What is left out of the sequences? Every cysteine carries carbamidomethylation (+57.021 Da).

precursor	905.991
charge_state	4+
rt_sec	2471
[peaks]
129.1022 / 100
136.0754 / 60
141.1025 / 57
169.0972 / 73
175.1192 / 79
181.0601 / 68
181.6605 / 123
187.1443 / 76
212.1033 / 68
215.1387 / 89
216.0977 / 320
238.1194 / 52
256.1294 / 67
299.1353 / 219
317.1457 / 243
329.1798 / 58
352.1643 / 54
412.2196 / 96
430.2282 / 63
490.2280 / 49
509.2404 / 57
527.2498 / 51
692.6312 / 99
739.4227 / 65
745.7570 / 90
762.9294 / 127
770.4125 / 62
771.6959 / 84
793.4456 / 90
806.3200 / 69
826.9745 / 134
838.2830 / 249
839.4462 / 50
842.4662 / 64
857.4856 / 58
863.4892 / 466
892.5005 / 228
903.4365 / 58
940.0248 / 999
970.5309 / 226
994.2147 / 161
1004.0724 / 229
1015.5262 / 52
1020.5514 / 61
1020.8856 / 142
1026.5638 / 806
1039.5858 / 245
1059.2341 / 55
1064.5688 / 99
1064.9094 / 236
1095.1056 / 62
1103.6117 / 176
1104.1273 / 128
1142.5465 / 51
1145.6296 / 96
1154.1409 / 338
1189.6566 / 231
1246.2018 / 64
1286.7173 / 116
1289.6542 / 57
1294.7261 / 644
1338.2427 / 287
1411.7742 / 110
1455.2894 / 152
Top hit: SQTLNPASFSPLATQAKPEKPSTLQRPQETVIR
Match probability: 0.99
Modifications: none
Formula: C158H262N46O51
Explained intensity: 80%
Bonds covered: 20 of 32
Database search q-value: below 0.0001
Protein: Afadin (Afdn, Q9QZQ1)
Protein positions: 1445-1477
Taxon: Mus musculus
Precursor neutral mass: 3619.935 Da
Fragment matches: internal-PA-CO = 141.1025 | internal-PA = 169.0972 | y1 = 175.1192 | internal-TL-CO = 187.1443 | internal-NP = 212.1033 | internal-TL = 215.1387 | b2 = 216.0977 | internal-PAS-H2O = 238.1194 | internal-PAS = 256.1294 | b3-H2O = 299.1353 | b3 = 317.1457 | internal-TLN = 329.1798 | b4-H2O = 412.2196 | b4 = 430.2282 | internal-PASFS = 490.2280 | b5-NH3 = 527.2498 | y13 2+ = 762.9294 | y21 3+ = 793.4456 | y14 2+ = 826.9745 | y7 = 842.4662 | y23 3+ = 863.4892 | y24 3+ = 892.5005 | y16 2+ = 940.0248 | y26 3+ = 970.5309 | y27 3+ = 994.2147 | y17 2+ = 1004.0724 | y28 3+ = 1026.5638 | y18 2+ = 1039.5858 | y29 3+ = 1064.5688 | y29 3+ iso1 = 1064.9094 | y19-NH3 2+ = 1095.1056 | y19 2+ = 1103.6117 | y20-NH3 2+ = 1145.6296 | y20 2+ = 1154.1409 | y21 2+ = 1189.6566 | y22 2+ = 1246.2018 | y23 2+ = 1294.7261 | y24 2+ = 1338.2427 | y25 2+ = 1411.7742 | y26 2+ = 1455.2894

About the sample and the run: The sample was sourced from Mus musculus. Conditions of this sample: material: keratinocytes; genotype: Cre-inducible TurboID-MAP3K1 transgenic. The protease used was trypsin. Acquisition details: instrument Orbitrap Eclipse, fragmentation HCD.